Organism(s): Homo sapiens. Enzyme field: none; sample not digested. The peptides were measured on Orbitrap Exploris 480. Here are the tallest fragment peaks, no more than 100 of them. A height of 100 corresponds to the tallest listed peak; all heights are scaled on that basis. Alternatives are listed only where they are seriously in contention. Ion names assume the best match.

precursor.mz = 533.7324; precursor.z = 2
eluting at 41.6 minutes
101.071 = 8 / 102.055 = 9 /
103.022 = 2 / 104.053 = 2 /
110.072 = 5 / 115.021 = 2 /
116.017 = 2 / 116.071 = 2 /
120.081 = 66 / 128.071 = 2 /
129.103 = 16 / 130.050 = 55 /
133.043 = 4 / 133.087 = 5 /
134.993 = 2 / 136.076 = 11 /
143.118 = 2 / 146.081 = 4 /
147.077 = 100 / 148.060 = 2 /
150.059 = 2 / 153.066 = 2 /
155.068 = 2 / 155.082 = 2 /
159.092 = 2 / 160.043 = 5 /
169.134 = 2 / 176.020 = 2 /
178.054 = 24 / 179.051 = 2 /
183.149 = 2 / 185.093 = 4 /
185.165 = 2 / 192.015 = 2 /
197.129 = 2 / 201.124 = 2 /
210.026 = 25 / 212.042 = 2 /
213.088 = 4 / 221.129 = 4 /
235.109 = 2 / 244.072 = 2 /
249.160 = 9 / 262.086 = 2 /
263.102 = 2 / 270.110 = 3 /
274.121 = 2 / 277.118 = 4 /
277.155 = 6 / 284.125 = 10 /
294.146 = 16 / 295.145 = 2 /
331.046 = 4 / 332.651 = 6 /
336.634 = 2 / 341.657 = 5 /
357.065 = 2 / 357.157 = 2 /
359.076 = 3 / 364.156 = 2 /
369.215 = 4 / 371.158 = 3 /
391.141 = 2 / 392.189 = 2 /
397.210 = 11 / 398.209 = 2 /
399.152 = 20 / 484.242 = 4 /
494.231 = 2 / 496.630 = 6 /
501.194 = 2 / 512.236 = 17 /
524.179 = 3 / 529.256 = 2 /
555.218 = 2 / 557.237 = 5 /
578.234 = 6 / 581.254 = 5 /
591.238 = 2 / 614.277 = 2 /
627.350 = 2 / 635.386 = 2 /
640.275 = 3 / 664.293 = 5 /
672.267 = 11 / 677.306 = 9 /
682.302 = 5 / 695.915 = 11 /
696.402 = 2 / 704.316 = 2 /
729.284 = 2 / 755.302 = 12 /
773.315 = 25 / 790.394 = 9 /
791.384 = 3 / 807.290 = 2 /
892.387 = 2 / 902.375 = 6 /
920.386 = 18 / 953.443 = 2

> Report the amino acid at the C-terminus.
The residue is glutamine (Q).

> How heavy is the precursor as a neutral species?
1065.450 Da = 2 × (m/z − 1.00728).

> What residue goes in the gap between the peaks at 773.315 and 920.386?
Between the peaks lies a gap of 147.071, matching phenylalanine (F), for which the residue mass is 147.068.

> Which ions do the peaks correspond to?
147.077 y_1 +Q; 294.146 y_2 +F; 213.088 b_2 +DP; 270.110 b_3 +G; 399.152 b_4 +E; 512.236 b_5 +I; 672.267 b_6 +C(cam); 773.315 b_7 +T; 920.386 b_8 +F; 130.050 y_1-NH3; 277.118 y_2-NH3; 494.231 b_5-H2O; 755.302 b_7-H2O; 902.375 b_8-H2O; 185.093 a_2; 371.158 a_4; 484.242 a_5; 892.387 a_8; 155.082 PG internal; 262.086 C(cam)T internal; 274.121 IC(cam) internal; 284.125 PGE internal; 397.210 PGEI internal; 557.237 PGEIC(cam) internal; 101.071 immonium Q; 102.055 immonium E; 120.081 immonium F; 133.043 immonium C(cam)

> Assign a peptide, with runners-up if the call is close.
DPGEIC(cam)TFQ
Match probability: 0.99

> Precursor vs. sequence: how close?
The deviation from the calculated m/z of 533.7291 is +6.1 ppm.